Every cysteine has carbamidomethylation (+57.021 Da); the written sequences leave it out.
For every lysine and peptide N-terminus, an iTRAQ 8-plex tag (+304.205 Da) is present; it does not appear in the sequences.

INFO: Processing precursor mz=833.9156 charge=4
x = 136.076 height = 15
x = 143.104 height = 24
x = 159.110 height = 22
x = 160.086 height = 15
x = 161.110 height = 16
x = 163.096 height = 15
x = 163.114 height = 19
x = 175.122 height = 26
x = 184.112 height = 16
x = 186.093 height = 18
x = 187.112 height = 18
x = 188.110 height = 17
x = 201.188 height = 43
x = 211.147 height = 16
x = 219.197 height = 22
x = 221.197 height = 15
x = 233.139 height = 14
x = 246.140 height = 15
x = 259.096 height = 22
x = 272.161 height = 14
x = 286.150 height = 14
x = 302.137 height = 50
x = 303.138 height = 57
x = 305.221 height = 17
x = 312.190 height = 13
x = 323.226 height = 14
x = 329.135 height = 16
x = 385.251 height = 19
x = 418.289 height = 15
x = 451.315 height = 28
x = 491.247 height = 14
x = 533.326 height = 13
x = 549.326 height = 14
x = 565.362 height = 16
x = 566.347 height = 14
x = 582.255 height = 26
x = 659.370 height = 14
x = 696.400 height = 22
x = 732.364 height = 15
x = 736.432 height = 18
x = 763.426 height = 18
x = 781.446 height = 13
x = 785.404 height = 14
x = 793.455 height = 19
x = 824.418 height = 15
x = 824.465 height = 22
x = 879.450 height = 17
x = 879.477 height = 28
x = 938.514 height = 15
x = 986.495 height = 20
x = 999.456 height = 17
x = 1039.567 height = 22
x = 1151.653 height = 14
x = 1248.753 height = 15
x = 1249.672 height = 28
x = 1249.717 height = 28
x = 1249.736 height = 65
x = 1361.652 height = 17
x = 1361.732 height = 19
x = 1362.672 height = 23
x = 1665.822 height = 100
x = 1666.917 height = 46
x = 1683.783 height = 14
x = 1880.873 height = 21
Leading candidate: DDDGHGTHTLTTAGGSAVQGASLFGLASGTAR 0.60; another sequence or form 0.40
Matched peaks:
x = 136.076 height = 15 assignment = unknown
x = 143.104 height = 24 assignment = unknown
x = 159.110 height = 22 assignment = unknown
x = 160.086 height = 15 assignment = unknown
x = 161.110 height = 16 assignment = unknown
x = 163.096 height = 15 assignment = unknown
x = 163.114 height = 19 assignment = unknown
x = 175.122 height = 26 assignment = y1
x = 184.112 height = 16 assignment = unknown
x = 186.093 height = 18 assignment = unknown
x = 187.112 height = 18 assignment = unknown
x = 188.110 height = 17 assignment = unknown
x = 201.188 height = 43 assignment = unknown
x = 211.147 height = 16 assignment = unknown
x = 219.197 height = 22 assignment = unknown
x = 221.197 height = 15 assignment = unknown
x = 233.139 height = 14 assignment = unknown
x = 246.140 height = 15 assignment = unknown
x = 259.096 height = 22 assignment = unknown
x = 272.161 height = 14 assignment = unknown
x = 286.150 height = 14 assignment = unknown
x = 302.137 height = 50 assignment = unknown
x = 303.138 height = 57 assignment = unknown
x = 305.221 height = 17 assignment = unknown
x = 312.190 height = 13 assignment = unknown
x = 323.226 height = 14 assignment = unknown
x = 329.135 height = 16 assignment = unknown
x = 385.251 height = 19 assignment = unknown
x = 418.289 height = 15 assignment = unknown
x = 451.315 height = 28 assignment = unknown
x = 491.247 height = 14 assignment = y5
x = 533.326 height = 13 assignment = unknown
x = 549.326 height = 14 assignment = unknown
x = 565.362 height = 16 assignment = unknown
x = 566.347 height = 14 assignment = unknown
x = 582.255 height = 26 assignment = unknown
x = 659.370 height = 14 assignment = unknown
x = 696.400 height = 22 assignment = unknown
x = 732.364 height = 15 assignment = unknown
x = 736.432 height = 18 assignment = unknown
x = 763.426 height = 18 assignment = unknown
x = 781.446 height = 13 assignment = unknown
x = 785.404 height = 14 assignment = unknown
x = 793.455 height = 19 assignment = unknown
x = 824.418 height = 15 assignment = unknown
x = 824.465 height = 22 assignment = unknown
x = 879.450 height = 17 assignment = unknown
x = 879.477 height = 28 assignment = y9
x = 938.514 height = 15 assignment = unknown
x = 986.495 height = 20 assignment = unknown
x = 999.456 height = 17 assignment = unknown
x = 1039.567 height = 22 assignment = unknown
x = 1151.653 height = 14 assignment = unknown
x = 1248.753 height = 15 assignment = unknown
x = 1249.672 height = 28 assignment = unknown
x = 1249.717 height = 28 assignment = unknown
x = 1249.736 height = 65 assignment = unknown
x = 1361.652 height = 17 assignment = unknown
x = 1361.732 height = 19 assignment = unknown
x = 1362.672 height = 23 assignment = unknown
x = 1665.822 height = 100 assignment = unknown
x = 1666.917 height = 46 assignment = unknown
x = 1683.783 height = 14 assignment = b14
x = 1880.873 height = 21 assignment = b17-H2O

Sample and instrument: Species sampled: Arachis hypogaea. Sample details: run type: fraction series; material: shell; extract: high-pH reversed-phase peptide fraction; itraq channels: mixed treatment conditions. Digest: trypsin. MS instrument: TripleTOF 5600.